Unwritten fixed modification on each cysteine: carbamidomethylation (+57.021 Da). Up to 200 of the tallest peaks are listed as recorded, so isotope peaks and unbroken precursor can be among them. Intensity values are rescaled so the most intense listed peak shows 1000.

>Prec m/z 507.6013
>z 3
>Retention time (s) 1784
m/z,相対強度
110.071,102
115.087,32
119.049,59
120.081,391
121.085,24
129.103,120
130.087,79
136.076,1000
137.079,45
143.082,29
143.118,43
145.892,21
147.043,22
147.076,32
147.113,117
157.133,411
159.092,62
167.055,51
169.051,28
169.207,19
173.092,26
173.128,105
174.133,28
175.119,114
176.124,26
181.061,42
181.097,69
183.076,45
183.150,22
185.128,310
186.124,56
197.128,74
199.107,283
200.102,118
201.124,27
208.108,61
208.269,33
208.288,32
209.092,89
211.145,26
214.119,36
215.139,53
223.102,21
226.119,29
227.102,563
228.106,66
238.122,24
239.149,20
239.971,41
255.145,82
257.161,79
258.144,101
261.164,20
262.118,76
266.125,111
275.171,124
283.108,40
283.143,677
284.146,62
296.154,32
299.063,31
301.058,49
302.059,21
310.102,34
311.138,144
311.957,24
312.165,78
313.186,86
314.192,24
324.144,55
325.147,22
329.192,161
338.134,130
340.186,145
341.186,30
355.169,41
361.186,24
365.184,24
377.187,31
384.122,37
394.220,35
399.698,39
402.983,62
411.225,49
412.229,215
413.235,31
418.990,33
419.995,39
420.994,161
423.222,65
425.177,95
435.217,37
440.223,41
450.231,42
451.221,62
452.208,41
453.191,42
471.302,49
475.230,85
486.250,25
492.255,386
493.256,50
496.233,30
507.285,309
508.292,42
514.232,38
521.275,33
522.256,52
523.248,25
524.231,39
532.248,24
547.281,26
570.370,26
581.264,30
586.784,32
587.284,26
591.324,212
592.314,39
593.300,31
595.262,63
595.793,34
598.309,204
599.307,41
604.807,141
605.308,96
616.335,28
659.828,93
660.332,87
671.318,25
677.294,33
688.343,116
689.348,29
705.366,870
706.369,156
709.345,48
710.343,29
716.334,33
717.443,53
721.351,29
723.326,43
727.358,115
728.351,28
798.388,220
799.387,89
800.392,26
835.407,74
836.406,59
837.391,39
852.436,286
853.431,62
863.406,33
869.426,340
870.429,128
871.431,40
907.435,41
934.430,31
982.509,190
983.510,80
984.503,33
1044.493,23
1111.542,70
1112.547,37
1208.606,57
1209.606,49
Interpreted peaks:
mz,ion
147.11,y1 +K
275.17,y2 +Q
412.23,y3 +H
598.31,y4 +W
727.36,y5 +E
798.39,y6 +A
399.70,y6++
869.43,y7 +A
435.22,y7++
982.51,y8 +I
1208.61,y10 +PE
604.81,y10++
185.13,b2 +LA
313.19,b3 +Q
129.10,y1-H2O
130.09,y1-NH3
257.16,y2-H2O
258.14,y2-NH3
394.22,y3-H2O
709.35,y5-H2O
659.83,y11-H2O++
521.28,b5-H2O
522.26,b5-NH3
157.13,a2
340.19,int PEI
411.23,int PEIA
453.19,int EWH
110.07,imm. H
159.09,imm. W
314.19,b3 iso1
341.19,int PEI iso1
413.24,y3 iso1
599.31,y4 iso1
605.31,y10++ iso1
660.33,y11-H2O++ iso1
710.34,y5-H2O iso1
799.39,y6 iso1
800.39,y6 iso2
870.43,y7 iso1
871.43,y7 iso2
983.51,y8 iso1
1209.61,y10 iso1
Best hit: LAQPEIAAEWHQK, 99%
Precursor error: +2.5 ppm
Precursor neutral mass: 1519.782 Da
Specificity: one end was not made by the enzyme
Residues whose order the peaks leave open: L1-A2, P4-E5

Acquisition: The proteins were cleaved with trypsin. MS2 spectra: HCD, acquired on Q Exactive.